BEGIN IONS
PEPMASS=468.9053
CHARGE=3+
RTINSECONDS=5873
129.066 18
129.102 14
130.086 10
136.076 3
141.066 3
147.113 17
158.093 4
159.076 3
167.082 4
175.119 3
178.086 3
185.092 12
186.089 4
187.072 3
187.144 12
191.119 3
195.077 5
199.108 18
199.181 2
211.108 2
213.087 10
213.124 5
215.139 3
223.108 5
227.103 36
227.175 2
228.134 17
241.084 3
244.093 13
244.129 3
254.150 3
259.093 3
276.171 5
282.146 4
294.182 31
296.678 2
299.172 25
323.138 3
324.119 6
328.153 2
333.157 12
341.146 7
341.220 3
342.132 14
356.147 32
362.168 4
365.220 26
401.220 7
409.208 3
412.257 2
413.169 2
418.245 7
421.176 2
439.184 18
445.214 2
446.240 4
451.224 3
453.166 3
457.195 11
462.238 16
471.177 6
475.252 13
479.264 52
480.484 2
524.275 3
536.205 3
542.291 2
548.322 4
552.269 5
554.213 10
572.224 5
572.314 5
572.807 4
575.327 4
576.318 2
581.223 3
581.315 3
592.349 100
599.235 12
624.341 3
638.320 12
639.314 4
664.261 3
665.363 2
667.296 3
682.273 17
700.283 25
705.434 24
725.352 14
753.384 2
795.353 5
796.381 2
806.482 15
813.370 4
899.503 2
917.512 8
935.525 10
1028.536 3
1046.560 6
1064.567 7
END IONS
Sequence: GADPEETILNAFK, very high
PTMs: none
Calculated mass: 1403.6933 Da
Share of listed intensity explained: 79%
Residues whose order the peaks leave open: G1-A2
Fragment annotation: 129.066 [b2], 129.102 [y1-H2O], 130.086 [y1-NH3], 147.113 [y1], 158.093 [internal NA-CO], 159.076 [internal AD-CO], 185.092 [internal DP-CO], 186.089 [internal NA], 187.072 [internal AD], 187.144 [internal TI-CO], 199.108 [internal PE-CO], 199.181 [internal IL-CO], 213.087 [internal DP], 215.139 [internal TI], 227.103 [internal PE], 227.175 [internal IL], 228.134 [internal LN], 241.084 [internal EE-H2O], 244.093 [b3], 259.093 [internal EE], 276.171 [y2-H2O], 294.182 [y2], 296.678 [y5^2+], 299.172 [internal LNA], 323.138 [b4-H2O], 324.119 [internal DPE-H2O], 333.157 [internal NAF], 341.146 [b4], 341.220 [internal ILN], 342.132 [internal DPE], 356.147 [internal PEE], 365.220 [y3], 412.257 [internal ILNA], 413.169 [internal ADPE], 446.240 [internal LNAF], 457.195 [internal PEET], 462.238 [y4-NH3], 471.177 [internal DPEE], 479.264 [y4], 524.275 [y9-NH3^2+], 572.314 [y10-H2O^2+], 572.807 [y10-NH3^2+], 575.327 [y5-NH3], 581.223 [b6-H2O], 581.315 [y10^2+], 592.349 [y5], 599.235 [b6], 682.273 [b7-H2O], 700.283 [b7], 705.434 [y6], 795.353 [b8-H2O], 806.482 [y7], 813.370 [b8], 917.512 [y8-H2O], 935.525 [y8], 1046.560 [y9-H2O], 1064.567 [y9]

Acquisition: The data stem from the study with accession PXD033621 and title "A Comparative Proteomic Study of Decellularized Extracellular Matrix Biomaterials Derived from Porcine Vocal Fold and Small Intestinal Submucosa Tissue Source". The analysed material came from Sus scrofa. The peptides come from proteins digested with trypsin. What were the spectra measured on? Orbitrap Fusion.